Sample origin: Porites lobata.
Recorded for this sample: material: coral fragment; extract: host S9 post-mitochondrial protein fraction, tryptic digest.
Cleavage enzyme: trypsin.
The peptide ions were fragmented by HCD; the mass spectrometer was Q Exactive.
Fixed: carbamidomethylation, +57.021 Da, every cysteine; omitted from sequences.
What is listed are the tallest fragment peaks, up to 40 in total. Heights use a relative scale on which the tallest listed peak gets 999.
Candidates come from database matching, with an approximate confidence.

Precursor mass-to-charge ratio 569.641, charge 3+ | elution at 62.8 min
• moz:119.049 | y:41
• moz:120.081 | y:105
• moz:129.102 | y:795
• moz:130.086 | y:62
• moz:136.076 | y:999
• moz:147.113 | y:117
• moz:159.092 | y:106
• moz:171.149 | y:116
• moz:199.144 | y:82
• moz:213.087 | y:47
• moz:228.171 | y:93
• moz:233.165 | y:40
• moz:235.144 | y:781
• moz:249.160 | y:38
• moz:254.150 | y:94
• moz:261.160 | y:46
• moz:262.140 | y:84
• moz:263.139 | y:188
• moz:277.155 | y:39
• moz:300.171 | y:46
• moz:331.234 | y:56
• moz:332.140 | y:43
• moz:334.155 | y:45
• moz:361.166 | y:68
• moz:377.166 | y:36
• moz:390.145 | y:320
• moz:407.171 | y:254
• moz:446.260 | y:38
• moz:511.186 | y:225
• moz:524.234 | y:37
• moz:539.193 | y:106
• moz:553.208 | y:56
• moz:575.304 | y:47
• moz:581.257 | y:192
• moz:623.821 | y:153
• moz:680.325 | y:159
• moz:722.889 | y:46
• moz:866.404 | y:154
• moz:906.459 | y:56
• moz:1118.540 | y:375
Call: YVVVKPDMSLEDAIK - 99%
Modifications: none
Observed mass: 1705.901 Da
Residues whose order the peaks leave open: Y1-V2, P6-D7, M8-L10, A13-I14
Fragment ions: 129.102 y1-H2O, 130.086 y1-NH3, 136.076 Y immonium, 147.113 y1, 171.149 int. VV-CO, 199.144 int. VV, 213.087 int. PD, 228.171 int. VK, 235.144 a2, 263.139 b2, 331.234 y3, 446.260 y4, 575.304 y5, 623.821 y11++, 680.325 b12-NH3++, 722.889 y13++, 906.459 y8, 1118.540 y10